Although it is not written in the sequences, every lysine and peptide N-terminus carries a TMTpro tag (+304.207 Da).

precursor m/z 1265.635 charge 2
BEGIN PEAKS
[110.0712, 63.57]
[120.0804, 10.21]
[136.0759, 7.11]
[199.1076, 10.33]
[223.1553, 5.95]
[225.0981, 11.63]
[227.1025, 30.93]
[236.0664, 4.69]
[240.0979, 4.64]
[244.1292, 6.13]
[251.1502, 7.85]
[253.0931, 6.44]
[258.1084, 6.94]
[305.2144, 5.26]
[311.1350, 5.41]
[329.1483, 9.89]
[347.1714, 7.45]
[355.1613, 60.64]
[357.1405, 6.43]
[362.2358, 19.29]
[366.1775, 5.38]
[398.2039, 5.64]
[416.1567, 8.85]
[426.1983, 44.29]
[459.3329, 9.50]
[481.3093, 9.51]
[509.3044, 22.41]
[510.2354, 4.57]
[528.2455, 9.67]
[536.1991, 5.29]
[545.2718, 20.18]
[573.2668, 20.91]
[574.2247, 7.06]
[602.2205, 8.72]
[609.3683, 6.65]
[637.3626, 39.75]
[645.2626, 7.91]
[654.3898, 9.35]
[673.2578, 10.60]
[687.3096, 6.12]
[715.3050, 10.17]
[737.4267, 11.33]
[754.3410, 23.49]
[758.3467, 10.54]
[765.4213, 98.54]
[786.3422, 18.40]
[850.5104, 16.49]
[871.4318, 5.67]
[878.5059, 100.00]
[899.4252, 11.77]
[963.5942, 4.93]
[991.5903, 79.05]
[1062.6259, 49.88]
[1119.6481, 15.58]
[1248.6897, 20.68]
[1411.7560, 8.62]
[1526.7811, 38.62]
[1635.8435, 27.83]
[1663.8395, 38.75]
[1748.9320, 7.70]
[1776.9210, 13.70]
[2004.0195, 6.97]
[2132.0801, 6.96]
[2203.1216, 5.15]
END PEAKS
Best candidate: GFQQILAGEYDHLPEQAFY (firm)
Elemental formula: C112[13C]7H169N25[15N]2O34
Monoisotopic mass: 2529.2501 Da
Intensity explained: 84%
Cleavages seen: 15 of 18
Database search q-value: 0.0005
From protein: ATP synthase F(1) complex catalytic subunit beta, mitochondrial (Atp5f1b, P56480)
Taxon: Mus musculus
Cleavage: one end was not made by the enzyme
Identified fragments: 110.07: imm H | 120.08: imm F | 136.08: imm Y | 199.11: int. PE-CO | 223.16: int. HL-CO | 225.10: int. DH-CO | 227.10: int. PE | 240.10: int. EQ-H2O | 251.15: int. HL | 253.09: int. DH | 258.11: int. EQ | 305.21: cleaved tag | 329.15: y2 | 347.17: int. QAF | 355.16: int. PEQ | 362.24: b1 | 366.18: int. DHL | 416.16: int. YDH | 426.20: int. PEQA | 481.31: a2 | 509.30: b2 | 510.24: y4-H2O | 528.25: y4 | 573.27: int. PEQAF | 609.37: a3 | 637.36: b3 | 737.43: a4 | 754.34: y6 | 765.42: b4 | 850.51: a5 | 878.51: b5 | 963.59: a6 | 991.59: b6 | 1062.63: b7 | 1119.65: b8 | 1248.69: b9 | 1411.76: b10 | 1526.78: b11 | 1635.84: a12 | 1663.84: b12 | 1748.93: a13 | 1776.92: b13

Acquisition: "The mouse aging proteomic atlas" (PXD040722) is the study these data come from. Species of origin: Mus musculus. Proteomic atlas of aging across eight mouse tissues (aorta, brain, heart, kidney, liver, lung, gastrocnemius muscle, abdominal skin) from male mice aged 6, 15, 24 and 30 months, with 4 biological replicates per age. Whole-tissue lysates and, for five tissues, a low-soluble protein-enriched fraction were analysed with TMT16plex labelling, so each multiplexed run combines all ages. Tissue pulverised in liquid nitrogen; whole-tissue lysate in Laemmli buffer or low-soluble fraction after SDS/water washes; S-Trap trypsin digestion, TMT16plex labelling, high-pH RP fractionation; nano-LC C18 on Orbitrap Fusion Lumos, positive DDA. Sample details: strain: C57BL/6J; genotype: wild type; mixed in run: ages 6, 15, 24 and 30 months. The peptides come from proteins digested with trypsin. Instrument: Orbitrap Fusion Lumos.